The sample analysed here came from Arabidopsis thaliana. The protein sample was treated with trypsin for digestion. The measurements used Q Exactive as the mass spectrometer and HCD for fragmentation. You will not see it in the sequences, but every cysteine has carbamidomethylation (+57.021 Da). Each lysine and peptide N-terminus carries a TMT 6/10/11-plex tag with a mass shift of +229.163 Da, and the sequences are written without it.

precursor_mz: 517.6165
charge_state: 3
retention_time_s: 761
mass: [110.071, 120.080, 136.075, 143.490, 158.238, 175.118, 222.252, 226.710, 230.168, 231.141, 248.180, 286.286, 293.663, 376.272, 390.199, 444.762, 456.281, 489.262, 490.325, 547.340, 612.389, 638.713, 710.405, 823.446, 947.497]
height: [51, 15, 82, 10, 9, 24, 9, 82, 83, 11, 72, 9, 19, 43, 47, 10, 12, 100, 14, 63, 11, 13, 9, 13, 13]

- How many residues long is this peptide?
  10 amino acid residues.

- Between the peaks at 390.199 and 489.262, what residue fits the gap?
  The peaks are 99.063 apart, matching valine (V) with residue mass 99.068.

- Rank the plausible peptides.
  CVPPGTYGNK
ID confidence: 0.99
Lower-ranked matches: n/a

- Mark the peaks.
  Y immonium: 136.075
intact tag: 230.168
y1+: 376.272
b1+: 390.199
b2+: 489.262
y2+: 490.325
y3+: 547.340
y4+: 710.405
b6-H2O+: 823.446
y7-H2O+: 947.497

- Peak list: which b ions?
  b1 and b2.